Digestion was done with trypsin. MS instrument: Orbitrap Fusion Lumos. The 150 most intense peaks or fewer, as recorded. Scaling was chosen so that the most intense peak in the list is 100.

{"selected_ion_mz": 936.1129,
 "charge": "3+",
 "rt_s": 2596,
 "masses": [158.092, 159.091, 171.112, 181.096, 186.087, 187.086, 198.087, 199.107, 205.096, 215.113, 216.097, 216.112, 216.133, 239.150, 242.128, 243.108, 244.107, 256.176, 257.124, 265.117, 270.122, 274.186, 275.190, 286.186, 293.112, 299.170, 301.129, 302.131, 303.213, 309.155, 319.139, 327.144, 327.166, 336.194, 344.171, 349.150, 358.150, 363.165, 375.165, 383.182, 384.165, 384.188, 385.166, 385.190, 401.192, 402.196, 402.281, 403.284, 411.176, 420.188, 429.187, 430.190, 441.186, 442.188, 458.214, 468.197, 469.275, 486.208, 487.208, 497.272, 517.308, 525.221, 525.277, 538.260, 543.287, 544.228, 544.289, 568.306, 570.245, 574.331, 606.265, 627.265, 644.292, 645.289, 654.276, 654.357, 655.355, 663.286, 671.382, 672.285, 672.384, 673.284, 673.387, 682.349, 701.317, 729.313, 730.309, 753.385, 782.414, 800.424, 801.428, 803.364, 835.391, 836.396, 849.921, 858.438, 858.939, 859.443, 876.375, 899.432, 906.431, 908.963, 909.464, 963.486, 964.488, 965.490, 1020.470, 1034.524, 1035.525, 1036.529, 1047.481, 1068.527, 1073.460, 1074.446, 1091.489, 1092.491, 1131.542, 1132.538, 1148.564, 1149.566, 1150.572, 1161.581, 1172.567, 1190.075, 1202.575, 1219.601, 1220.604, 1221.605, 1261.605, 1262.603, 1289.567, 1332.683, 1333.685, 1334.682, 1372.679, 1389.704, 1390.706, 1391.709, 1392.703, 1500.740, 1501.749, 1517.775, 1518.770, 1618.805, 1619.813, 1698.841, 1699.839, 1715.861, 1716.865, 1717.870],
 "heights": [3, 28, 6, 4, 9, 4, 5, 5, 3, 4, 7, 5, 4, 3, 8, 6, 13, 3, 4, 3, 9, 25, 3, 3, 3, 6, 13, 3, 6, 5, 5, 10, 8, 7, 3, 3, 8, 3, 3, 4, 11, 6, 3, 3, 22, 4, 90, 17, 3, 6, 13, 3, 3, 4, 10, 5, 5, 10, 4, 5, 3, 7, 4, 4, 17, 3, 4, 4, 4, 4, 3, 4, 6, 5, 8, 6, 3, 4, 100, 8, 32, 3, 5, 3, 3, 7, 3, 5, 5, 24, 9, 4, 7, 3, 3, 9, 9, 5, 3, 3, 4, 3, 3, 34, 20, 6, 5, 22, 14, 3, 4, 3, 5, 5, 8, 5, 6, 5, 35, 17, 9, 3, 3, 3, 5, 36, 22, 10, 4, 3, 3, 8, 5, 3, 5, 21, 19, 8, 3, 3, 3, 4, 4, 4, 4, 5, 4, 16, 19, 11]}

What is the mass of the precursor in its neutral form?
Using (m/z − 1.00728) × 3, the mass is 2805.317 Da.

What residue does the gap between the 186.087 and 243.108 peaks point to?
The gap amounts to 57.021; the matching residue is glycine (G) at residue mass 57.021.

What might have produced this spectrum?
GAGGWGWGFNTPTQGLANAYEPGDVRK
Est. probability: 99%

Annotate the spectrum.
158.092 a3; 159.091 imm. W; 171.112 int. GL; 181.096 int. TP-H2O; 186.087 b3; 198.087 int. NT-H2O; 199.107 int. TP; 205.096 int. GF; 215.113 a4; 216.097 int. NT; 216.112 int. GW-CO; 243.108 b4; 244.107 int. GW; 256.176 int. VR; 257.124 int. ANA; 265.117 int. YE-CO; 286.186 y2-NH3; 293.112 int. YE; 299.170 int. QGL; 301.129 int. GGW; 302.131 int. GGW M+1; 303.213 y2; 309.155 int. PTQ-H2O; 319.139 int. GFN; 327.166 int. PTQ; 336.194 y6^2; 349.150 int. NAY; 358.150 int. GGWG; 363.165 int. FNT; 384.188 int. PTQG; 385.190 int. PTQG M+1; 401.192 a5; 402.196 a5 M+1; 402.281 y3; 403.284 y3 M+1; 411.176 b5-H2O; 420.188 int. GFNT; 429.187 b5; 430.190 b5 M+1; 458.214 a6; 468.197 b6-H2O; 486.208 b6; 487.208 int. GWGW; 497.272 int. PTQGL; 517.308 y4; 525.277 int. PGDVR; 568.306 int. PTQGLA; 574.331 y5; 644.292 a7; 654.276 b7-H2O; 654.357 y6-NH3; 655.355 y6-NH3 M+1; 671.382 y6; 672.285 b7; 672.384 y6 M+1; 673.284 b7 M+1; 673.387 y6 M+2; 701.317 a8; 729.313 b8; 782.414 y7-H2O; 800.424 y7; 801.428 y7 M+1; 849.921 y16-NH3^2; 858.438 y16^2; 858.939 y16^2 M+1; 859.443 y16^2 M+2; 876.375 b9; 908.963 y17^2; 909.464 y17^2 M+1; 963.486 y8; 964.488 y8 M+1; 965.490 y8 M+2; 1034.524 y9; 1035.525 y9 M+1; 1036.529 y9 M+2; 1073.460 b11-H2O; 1074.446 b11-NH3; 1131.542 y10-NH3; 1132.538 y10-NH3 M+1; 1148.564 y10; 1149.566 y10 M+1; 1150.572 y10 M+2; 1202.575 y11-NH3; 1219.601 y11; 1220.604 y11 M+1; 1221.605 y11 M+2; 1289.567 b13; 1332.683 y12; 1333.685 y12 M+1; 1334.682 y12 M+2; 1372.679 y13-NH3; 1389.704 y13; 1390.706 y13 M+1; 1391.709 y13 M+2; 1392.703 y13 M+3; 1500.740 y14-NH3; 1501.749 y14-NH3 M+1; 1517.775 y14; 1518.770 y14 M+1; 1618.805 y15; 1619.813 y15 M+1; 1698.841 y16-NH3; 1699.839 y16-NH3 M+1; 1715.861 y16; 1716.865 y16 M+1; 1717.870 y16 M+2

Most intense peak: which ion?
Identity of m/z 671.382: y6 - the last 6 residues (PGDVRK), charge 1+.

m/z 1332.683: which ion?
m/z 1332.683 is identified as y12, representing the last 12 residues (LANAYEPGDVRK), charge 1+.

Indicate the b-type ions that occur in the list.
b3, b4, b5, b6, b7, b8, b9 and b13.

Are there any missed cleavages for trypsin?
After R26; 1 in total.